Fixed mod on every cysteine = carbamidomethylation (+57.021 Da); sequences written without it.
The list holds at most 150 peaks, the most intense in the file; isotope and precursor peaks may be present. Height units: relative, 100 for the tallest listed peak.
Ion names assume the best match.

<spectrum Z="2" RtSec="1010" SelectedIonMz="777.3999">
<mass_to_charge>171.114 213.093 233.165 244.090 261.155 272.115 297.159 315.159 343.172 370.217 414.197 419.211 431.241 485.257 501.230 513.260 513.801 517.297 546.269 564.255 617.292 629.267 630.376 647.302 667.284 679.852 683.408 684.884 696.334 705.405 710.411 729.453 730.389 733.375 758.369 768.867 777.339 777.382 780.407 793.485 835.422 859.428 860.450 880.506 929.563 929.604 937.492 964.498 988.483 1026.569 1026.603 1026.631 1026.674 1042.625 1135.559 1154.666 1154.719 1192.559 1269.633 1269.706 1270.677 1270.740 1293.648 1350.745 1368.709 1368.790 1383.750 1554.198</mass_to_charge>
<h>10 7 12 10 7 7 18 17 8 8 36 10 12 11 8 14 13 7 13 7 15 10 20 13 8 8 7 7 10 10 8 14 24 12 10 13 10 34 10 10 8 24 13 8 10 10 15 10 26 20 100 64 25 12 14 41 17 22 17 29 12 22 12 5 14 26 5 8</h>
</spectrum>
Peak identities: 431.241 -> y_4 | 546.269 -> y_5 | 617.292 -> y_6 | 730.389 -> y_7 | 859.428 -> y_8 | 988.483 -> y_9 | 1135.559 -> y_10 | 1192.559 -> y_11 | 647.302 -> y_12 2+ | 261.155 -> b_2 | 343.172 -> y_3-NH3 | 233.165 -> a_2 | 768.867 -> parent-NH3 2+ | 777.382 -> parent 2+
First choice: LFTGFEELADAANR, 99%
Modified residues: none | Molecular formula: C69H104N18O23 | Theoretical neutral mass: 1552.7522 Da | Precursor error: +21.3 ppm | Observed mass: 1552.785 Da | Stretches of unproven order: L1-F2, A11-R14

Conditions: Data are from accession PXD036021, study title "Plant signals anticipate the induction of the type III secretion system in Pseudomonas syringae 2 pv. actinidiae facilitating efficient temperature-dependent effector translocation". The sample was obtained from Pseudomonas syringae. Proteins were digested with trypsin. Instrument of acquisition: TripleTOF 5600.